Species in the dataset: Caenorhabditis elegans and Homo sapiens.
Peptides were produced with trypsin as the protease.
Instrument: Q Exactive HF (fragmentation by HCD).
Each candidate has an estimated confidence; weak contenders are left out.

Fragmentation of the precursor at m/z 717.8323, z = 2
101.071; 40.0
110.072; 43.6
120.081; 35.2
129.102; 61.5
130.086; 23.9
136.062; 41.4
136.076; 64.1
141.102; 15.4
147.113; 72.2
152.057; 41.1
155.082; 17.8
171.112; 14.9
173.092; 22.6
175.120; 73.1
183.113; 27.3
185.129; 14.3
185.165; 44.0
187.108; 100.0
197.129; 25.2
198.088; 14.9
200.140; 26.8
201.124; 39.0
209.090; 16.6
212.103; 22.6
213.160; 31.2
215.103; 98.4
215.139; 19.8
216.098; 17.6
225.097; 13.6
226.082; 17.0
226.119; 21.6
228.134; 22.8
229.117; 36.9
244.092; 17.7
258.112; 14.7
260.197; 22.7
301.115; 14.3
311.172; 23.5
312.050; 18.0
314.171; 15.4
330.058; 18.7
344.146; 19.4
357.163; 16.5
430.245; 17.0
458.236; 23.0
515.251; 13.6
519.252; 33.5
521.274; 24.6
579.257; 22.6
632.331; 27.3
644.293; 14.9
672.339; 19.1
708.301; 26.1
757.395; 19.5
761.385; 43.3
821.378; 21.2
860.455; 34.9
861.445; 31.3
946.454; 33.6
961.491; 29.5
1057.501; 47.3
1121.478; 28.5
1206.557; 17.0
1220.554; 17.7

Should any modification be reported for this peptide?
Yes. To report: oxidation on M11.

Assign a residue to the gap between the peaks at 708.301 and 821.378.
Gap: 113.077 | Match: leucine or isoleucine (L/I) | Residue mass: 113.084

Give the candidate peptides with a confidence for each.
DVVGNELEQEM(ox)R
Reliability: high
Next best: none in contention

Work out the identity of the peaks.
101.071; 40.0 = Q immonium
110.072; 43.6 = ?
120.081; 35.2 = ?
129.102; 61.5 = ?
130.086; 23.9 = ?
136.062; 41.4 = ?
136.076; 64.1 = ?
141.102; 15.4 = ?
147.113; 72.2 = ?
152.057; 41.1 = ?
155.082; 17.8 = ?
171.112; 14.9 = ?
173.092; 22.6 = ?
175.120; 73.1 = y(1)
183.113; 27.3 = ?
185.129; 14.3 = ?
185.165; 44.0 = ?
187.108; 100.0 = a(2)
197.129; 25.2 = ?
198.088; 14.9 = ?
200.140; 26.8 = ?
201.124; 39.0 = ?
209.090; 16.6 = ?
212.103; 22.6 = ?
213.160; 31.2 = ?
215.103; 98.4 = b(2)
215.139; 19.8 = ?
216.098; 17.6 = ?
225.097; 13.6 = ?
226.082; 17.0 = ?
226.119; 21.6 = ?
228.134; 22.8 = ?
229.117; 36.9 = ?
244.092; 17.7 = ?
258.112; 14.7 = ?
260.197; 22.7 = ?
301.115; 14.3 = int. GNE
311.172; 23.5 = ?
312.050; 18.0 = ?
314.171; 15.4 = b(3)
330.058; 18.7 = ?
344.146; 19.4 = ?
357.163; 16.5 = ?
430.245; 17.0 = ?
458.236; 23.0 = ?
515.251; 13.6 = ?
519.252; 33.5 = ?
521.274; 24.6 = ?
579.257; 22.6 = y(4)
632.331; 27.3 = ?
644.293; 14.9 = ?
672.339; 19.1 = ?
708.301; 26.1 = y(5)
757.395; 19.5 = ?
761.385; 43.3 = ?
821.378; 21.2 = y(6)
860.455; 34.9 = ?
861.445; 31.3 = ?
946.454; 33.6 = ?
961.491; 29.5 = ?
1057.501; 47.3 = ?
1121.478; 28.5 = y(9)
1206.557; 17.0 = ?
1220.554; 17.7 = y(10)

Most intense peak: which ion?
m/z 187.108 represents a(2), namely the first 2 residues (DV), charge 1+, minus CO.

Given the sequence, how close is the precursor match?
The m/z calculates to 717.8301, so the error is +3.1 ppm.

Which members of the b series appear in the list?
b2 and b3.